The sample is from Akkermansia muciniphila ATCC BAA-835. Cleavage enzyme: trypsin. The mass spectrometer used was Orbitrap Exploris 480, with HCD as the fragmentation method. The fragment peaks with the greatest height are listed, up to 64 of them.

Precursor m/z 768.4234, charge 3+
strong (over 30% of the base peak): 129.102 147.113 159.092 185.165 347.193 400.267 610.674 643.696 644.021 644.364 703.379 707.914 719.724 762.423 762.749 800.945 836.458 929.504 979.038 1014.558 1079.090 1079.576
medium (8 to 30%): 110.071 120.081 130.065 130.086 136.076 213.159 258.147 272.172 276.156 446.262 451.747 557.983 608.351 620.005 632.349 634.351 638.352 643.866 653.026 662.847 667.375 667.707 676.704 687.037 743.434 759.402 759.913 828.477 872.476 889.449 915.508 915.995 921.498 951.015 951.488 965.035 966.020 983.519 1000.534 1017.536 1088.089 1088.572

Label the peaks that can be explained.
120.081 immonium F, 129.102 y1-H2O, 130.086 y1-NH3, 147.113 y1, 159.092 immonium W, 258.147 y2-H2O, 276.156 y2, 347.193 y3, 446.262 y4, 451.747 b7++, 608.351 b10++, 643.866 b11++, 703.379 y6, 707.914 b12++, 743.434 b13++, 762.423 p-H2O+++, 762.749 p-NH3+++, 800.945 b14++, 836.458 b15++, 889.449 y8, 929.504 b16++, 979.038 b17++, 1014.558 b18++, 1017.536 y9, 1088.572 y10

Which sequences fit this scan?
RLAERFESLLAKADAWVAEK, probability 99%

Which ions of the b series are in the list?
b7, b10, b11, b12, b13, b14, b15, b16, b17 and b18.

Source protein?
Methylmalonyl-CoA mutase (Amuc_1984, B2UNS9), residues 536 to 555.

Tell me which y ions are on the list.
y1, y2, y3, y4, y6, y8, y9 and y10.

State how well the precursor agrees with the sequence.
The deviation from the calculated m/z of 768.4217 is +2.2 ppm.